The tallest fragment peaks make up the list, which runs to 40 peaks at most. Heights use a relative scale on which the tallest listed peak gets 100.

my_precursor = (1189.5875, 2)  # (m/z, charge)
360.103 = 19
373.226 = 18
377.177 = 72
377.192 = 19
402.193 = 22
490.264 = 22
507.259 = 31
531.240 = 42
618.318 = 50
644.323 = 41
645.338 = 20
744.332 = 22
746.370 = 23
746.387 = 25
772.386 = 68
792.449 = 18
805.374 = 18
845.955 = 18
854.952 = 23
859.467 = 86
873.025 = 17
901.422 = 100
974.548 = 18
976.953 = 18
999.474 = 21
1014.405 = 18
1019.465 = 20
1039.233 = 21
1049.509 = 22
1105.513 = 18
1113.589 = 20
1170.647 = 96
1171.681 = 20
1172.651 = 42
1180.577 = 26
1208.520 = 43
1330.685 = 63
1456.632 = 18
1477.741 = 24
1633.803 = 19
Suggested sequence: [+57.0215]-IGSSELQEFC[+57.0215]PTILQQLDSR 75%; something else 25%
Labelled peaks: 377.177 y3+, 402.193 b4+, 490.264 y4+, 531.240 b5+, 618.318 y5+, 644.323 b6+, 746.387 y6+, 772.386 b7+, 859.467 y7+, 901.422 b8+, 1170.647 y10+, 1180.577 precursor-H2O++, 1208.520 b10+, 1330.685 y11+, 1477.741 y12+

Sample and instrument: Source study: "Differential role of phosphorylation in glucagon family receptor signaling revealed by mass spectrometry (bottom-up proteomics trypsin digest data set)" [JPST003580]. The analysed material came from Homo sapiens. Recorded for this sample: strain: FreeStyle 293-F; material: cells; treatment: vehicle (DMSO); time: 10 min. enzyme=trypsin.